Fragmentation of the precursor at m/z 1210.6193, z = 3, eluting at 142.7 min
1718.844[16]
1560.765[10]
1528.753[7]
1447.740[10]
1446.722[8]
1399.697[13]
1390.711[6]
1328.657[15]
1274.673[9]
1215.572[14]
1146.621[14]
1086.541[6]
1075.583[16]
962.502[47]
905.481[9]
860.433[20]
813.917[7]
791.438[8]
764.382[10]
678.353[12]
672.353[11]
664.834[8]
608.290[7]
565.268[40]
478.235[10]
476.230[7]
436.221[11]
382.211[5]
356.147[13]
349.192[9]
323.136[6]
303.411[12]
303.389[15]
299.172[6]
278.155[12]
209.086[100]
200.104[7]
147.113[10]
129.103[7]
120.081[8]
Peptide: TMSRPVSTPEEIAQVATISANGDQAIGNLISEAMK (prob. 0.99)
PTMs: none | Elemental formula: C152H257N43O55S2 | Calculated mass: 3628.8077 Da | Explained intensity: 67% | Bond coverage: 23 of 34 | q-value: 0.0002 | Protein: Heat shock protein 60A (Hsp60A, O02649) | Taxon: Drosophila melanogaster | Observed mass: 3628.836 Da | Order not shown by the fragments: T1-R4, P5-V6, S7-T8, P9-E11, A16-I18, S19-A20, G22-D23
Annotated peaks: 962.50 (y9), 565.27 (y5), 860.43 (b8), 1718.84 (y17), 1075.58 (y10), 1328.66 (b12), 1146.62 (y11), 1215.57 (b11), 356.15 (internal PEE), 1399.70 (b13), 278.16 (y2), 678.35 (y6), 672.35 (b6), 764.38 (b14 2+), 1560.77 (y15), 147.11 (y1), 478.24 (y4), 1274.67 (y12), 349.19 (y3), 905.48 (y8), 664.83 (b12 2+), 1446.72 (y14), 791.44 (y7), 813.92 (b15 2+), 476.23 (b4), 129.10 (y1-H2O), 608.29 (b11 2+), 200.10 (internal AQ), 299.17 (internal AQV)

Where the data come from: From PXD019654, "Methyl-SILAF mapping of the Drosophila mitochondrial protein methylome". Species of origin: Drosophila melanogaster. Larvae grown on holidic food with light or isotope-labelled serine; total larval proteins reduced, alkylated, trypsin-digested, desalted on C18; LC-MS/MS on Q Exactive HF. Proteins were proteolysed with trypsin. MS2 fragmentation method: HCD.